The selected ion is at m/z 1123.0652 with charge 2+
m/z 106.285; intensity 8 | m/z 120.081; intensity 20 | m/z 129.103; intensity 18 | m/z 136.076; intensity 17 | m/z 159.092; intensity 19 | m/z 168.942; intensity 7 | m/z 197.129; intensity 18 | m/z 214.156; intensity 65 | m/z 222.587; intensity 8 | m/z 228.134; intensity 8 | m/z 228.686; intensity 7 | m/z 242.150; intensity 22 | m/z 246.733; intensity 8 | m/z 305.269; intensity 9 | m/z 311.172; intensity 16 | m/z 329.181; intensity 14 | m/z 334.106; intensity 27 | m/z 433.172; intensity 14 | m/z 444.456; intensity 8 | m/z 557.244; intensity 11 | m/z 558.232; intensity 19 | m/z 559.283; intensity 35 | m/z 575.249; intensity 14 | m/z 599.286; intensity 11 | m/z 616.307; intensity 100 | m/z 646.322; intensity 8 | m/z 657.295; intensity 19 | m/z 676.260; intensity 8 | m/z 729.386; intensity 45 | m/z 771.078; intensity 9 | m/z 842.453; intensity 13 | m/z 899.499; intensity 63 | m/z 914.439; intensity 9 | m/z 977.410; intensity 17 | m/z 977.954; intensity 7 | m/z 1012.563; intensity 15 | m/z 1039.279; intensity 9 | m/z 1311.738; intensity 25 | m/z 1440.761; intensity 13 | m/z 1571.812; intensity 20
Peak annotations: 616.307 y(7)+, 214.156 a(2)+, 899.499 y(10)+, 729.386 y(8)+, 559.283 y(6)+, 334.106 SMD internal, 1311.738 y(14)+, 242.150 b(2)+, 1571.812 y(16)+, 558.232 b(5)-NH3+, 657.295 b(6)-NH3+, 129.103 y(1)-H2O+, 311.172 b(3)-H2O+, 1012.563 y(11)+, 329.181 b(3)+, 575.249 b(5)+, 433.172 SMDV internal, 1440.761 y(15)+, 599.286 y(7)-NH3+, 557.244 b(5)-H2O+
Likeliest peptide: QISMDVMEGEIIGLLGPNGSGK
ID confidence: 99%
Modifications: none | Calculated monoisotopic mass: 2244.1130 Da | Precursor mass error: +1.3 ppm | Explained intensity: 72% | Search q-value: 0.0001 | Protein's organism: Bacillus subtilis | Observed mass: 2244.116 Da

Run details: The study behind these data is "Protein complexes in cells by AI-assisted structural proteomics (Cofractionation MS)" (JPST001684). The biological material was derived from Bacillus subtilis subsp. subtilis str. 168. Conditions of this sample: strain: 168. Digest: trypsin. The instrument in this experiment was Q Exactive.